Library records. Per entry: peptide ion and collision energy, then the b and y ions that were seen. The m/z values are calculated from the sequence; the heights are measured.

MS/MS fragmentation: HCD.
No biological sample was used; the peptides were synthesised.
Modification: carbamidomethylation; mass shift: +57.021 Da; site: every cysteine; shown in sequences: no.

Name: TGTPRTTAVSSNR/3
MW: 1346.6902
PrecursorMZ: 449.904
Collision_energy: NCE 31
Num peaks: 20
159.076 180 b2
175.119 50 y1
232.117 30 y4++
260.124 70 b3
281.651 30 y5++
289.162 30 y2
376.194 170 y3
463.226 809 y4
496.268 20 y9++
544.794 999 y10++
562.294 210 y5
595.318 310 y11++
614.326 10 b6
623.829 480 y12++
633.331 70 y6
715.373 30 b7
734.379 20 y7
786.410 150 b8
835.427 20 y8
885.479 20 b9

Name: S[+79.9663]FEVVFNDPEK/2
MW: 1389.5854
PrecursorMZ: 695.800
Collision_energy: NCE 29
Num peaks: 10
147.113 170 y1
315.074 180 b2
373.208 450 y3
444.117 400 b3
488.235 90 y4
543.185 90 b4
749.346 809 y6
848.415 999 y7
947.483 839 y8
1076.526 220 y9

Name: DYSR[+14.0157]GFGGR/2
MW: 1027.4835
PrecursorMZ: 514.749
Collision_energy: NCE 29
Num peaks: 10
175.119 50 y1
279.098 40 b2
375.704 20 y7++
436.230 20 y4
457.236 999 y8++
493.252 140 y5
536.246 10 b4
740.336 20 b6
797.358 20 b7
854.379 60 b8

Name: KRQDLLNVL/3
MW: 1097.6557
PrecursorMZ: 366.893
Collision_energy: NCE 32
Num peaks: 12
132.102 999 y1
231.170 50 y2
264.648 280 b4++
285.203 40 b2
321.190 300 b5++
377.732 140 b6++
413.262 60 b3
434.754 250 b7++
528.289 639 b4
641.373 559 b5
754.457 300 b6
868.500 579 b7